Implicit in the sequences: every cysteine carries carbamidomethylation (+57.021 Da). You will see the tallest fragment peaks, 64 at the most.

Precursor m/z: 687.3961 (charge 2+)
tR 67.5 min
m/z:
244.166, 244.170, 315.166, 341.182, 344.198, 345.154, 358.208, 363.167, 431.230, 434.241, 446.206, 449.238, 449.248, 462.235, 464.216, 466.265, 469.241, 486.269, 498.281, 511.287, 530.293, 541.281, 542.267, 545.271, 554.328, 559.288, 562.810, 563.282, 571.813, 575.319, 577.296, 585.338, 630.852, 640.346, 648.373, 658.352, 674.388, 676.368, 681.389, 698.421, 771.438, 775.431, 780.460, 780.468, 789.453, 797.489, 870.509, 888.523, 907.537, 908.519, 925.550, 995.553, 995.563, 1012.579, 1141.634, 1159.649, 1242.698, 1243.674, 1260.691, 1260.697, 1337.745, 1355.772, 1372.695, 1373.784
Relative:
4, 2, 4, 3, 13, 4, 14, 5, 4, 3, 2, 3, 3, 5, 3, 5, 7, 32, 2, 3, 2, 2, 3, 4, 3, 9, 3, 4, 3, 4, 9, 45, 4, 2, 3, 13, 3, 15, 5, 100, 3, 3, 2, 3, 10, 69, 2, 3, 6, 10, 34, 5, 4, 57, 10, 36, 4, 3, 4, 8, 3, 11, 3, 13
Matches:
#1 LTFSQVLVQNPK, probability 99%
Modified residues: none; Calculated mass: 1372.7715 Da; Error: +4.5 ppm; Intensity explained: 87%; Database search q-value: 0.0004; From protein: Uncharacterized protein (A0A6M4B796); Stretches of unproven order: P11-K12
Peak identities:
244.166 → y2
315.166 → int(SQV)
341.182 → y3-NH3
344.198 → b3-H2O
345.154 → int(FSQ-H2O)
358.208 → y3
363.167 → int(FSQ)
431.230 → b4-H2O
449.238 → b4
462.235 → int(FSQV)
464.216 → int(TFSQ)
469.241 → y4-NH3
486.269 → y4
498.281 → y9-NH3^2
559.288 → b5-H2O
571.813 → y10-NH3^2
577.296 → b5
585.338 → y5
630.852 → y11^2
648.373 → a6
658.352 → b6-H2O
676.368 → b6
681.389 → y6-NH3
698.421 → y6
771.438 → b7-H2O
780.460 → y7-NH3
789.453 → b7
797.489 → y7
870.509 → b8-H2O
888.523 → b8
908.519 → y8-NH3
925.550 → y8
995.553 → y9-NH3
1012.579 → y9
1141.634 → y10-H2O
1159.649 → y10
1243.674 → y11-NH3
1260.697 → y11
1373.784 → parent

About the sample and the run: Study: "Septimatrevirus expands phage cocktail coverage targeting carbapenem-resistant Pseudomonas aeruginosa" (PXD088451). The digesting enzyme was trypsin. Measured on timsTOF HT.